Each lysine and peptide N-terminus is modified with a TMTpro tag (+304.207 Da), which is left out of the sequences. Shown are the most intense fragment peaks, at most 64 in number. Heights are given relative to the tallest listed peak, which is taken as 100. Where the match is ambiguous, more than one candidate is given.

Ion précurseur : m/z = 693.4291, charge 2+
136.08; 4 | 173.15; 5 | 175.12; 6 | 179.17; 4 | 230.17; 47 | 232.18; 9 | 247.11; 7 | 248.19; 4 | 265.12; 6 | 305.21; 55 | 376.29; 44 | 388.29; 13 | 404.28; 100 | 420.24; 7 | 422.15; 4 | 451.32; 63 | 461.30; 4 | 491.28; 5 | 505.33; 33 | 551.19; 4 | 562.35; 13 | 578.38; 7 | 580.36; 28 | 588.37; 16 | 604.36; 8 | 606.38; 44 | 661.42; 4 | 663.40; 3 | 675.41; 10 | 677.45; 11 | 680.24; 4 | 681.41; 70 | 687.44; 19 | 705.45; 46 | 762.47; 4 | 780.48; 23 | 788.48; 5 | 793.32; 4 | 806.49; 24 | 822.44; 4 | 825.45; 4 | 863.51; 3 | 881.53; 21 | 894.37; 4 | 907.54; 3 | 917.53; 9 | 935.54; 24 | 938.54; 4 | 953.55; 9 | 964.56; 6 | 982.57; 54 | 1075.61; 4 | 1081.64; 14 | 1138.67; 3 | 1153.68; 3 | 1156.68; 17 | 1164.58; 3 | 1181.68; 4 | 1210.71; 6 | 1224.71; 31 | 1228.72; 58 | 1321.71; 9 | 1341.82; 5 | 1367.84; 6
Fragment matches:
* 451.32 = y1 +K
* 580.36 = y2 +E
* 681.41 = y3 +T
* 780.48 = y4 +V
* 881.53 = y5 +T
* 982.57 = y6 +T
* 404.28 = b1 +V
* 505.33 = b2 +T
* 606.38 = b3 +T
* 705.45 = b4 +V
* 806.49 = b5 +T
* 935.54 = b6 +E
* 562.35 = y2-H2O
* 663.40 = y3-H2O
* 762.47 = y4-H2O
* 863.51 = y5-H2O
* 964.56 = y6-H2O
* 588.37 = b3-H2O
* 687.44 = b4-H2O
* 788.48 = b5-H2O
* 917.53 = b6-H2O
* 376.29 = a1
* 578.38 = a3
* 677.45 = a4
* 907.54 = a6
* 305.21 = intact tag
Match: VTTVTEK
Confidence: 99%
Modified residues: only the fixed ones; Chemical formula: C49[13C]14H110N10[15N]4O19; Calculated mass: 1384.8423 Da; Intensity explained: 68%; Bond coverage: 6 of 6; From protein: Filamin A-interacting protein 1-like (Filip1l, Q6P6L0); Species: Mus musculus

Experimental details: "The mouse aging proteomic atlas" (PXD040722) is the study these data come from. The sample was prepared from Mus musculus. Digestion protease: trypsin. Spectrometer: Orbitrap Fusion Lumos.